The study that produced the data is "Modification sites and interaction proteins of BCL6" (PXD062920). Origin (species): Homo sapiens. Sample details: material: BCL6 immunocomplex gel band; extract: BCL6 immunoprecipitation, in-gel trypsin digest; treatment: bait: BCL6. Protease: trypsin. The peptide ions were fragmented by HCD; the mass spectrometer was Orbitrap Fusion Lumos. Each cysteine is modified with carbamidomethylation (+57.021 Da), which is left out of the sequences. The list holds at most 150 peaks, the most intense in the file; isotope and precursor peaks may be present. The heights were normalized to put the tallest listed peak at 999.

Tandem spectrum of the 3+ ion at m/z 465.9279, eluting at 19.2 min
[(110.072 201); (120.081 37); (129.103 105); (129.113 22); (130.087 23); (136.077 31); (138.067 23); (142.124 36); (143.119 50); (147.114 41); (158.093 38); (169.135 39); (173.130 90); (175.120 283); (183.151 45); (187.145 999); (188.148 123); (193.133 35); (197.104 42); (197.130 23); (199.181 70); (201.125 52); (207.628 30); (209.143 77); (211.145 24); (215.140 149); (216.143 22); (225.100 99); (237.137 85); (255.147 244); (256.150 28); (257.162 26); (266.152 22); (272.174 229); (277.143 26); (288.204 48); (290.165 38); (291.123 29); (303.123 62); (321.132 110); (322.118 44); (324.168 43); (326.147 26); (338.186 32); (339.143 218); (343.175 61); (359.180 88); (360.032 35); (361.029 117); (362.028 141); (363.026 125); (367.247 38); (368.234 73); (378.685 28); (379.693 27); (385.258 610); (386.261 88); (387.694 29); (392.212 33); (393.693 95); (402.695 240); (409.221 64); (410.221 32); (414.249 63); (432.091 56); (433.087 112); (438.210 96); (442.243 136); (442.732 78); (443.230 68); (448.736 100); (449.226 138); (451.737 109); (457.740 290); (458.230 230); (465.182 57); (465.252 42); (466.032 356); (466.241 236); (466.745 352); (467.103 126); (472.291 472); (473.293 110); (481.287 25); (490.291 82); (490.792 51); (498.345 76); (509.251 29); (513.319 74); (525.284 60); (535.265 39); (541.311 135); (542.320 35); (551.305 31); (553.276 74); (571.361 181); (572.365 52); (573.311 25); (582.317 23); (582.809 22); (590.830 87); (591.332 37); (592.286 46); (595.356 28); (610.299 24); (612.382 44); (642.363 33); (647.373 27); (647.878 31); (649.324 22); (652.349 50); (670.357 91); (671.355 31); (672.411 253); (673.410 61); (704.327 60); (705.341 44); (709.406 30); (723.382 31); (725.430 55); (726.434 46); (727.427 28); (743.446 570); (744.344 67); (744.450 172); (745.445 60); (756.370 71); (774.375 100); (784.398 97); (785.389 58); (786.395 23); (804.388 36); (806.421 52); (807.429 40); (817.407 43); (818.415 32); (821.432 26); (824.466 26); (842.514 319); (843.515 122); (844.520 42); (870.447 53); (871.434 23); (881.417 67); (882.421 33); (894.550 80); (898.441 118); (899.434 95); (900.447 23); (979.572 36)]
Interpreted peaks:
175.120,y1+ +R
288.204,y2+ +L
385.258,y3+ +P
193.133,y3++
498.345,y4+ +L
612.382,y5+ +N
343.175,b3+ +GRE
442.243,b4+ +V
541.311,b5+ +V
670.357,b6+ +E
784.398,b7+ +N
898.441,b8+ +N
158.093,y1-NH3+
367.247,y3-H2O+
368.234,y3-NH3+
595.356,y5-NH3+
709.406,y6-NH3+
197.104,b2-NH3+
326.147,b3-NH3+
652.349,b6-H2O+
881.417,b8-NH3+
414.249,a4+
513.319,a5+
642.363,a6+
870.447,a8+
129.113,imm(R)
386.261,y3+ iso1
671.355,b6+ iso1
882.421,b8-NH3+ iso1
Rank 1: GREVVENNLPLR
How sure: high, 99%
Modified residues: none
Mass error: -0.8 ppm
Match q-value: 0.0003
Observed mass: 1394.762 Da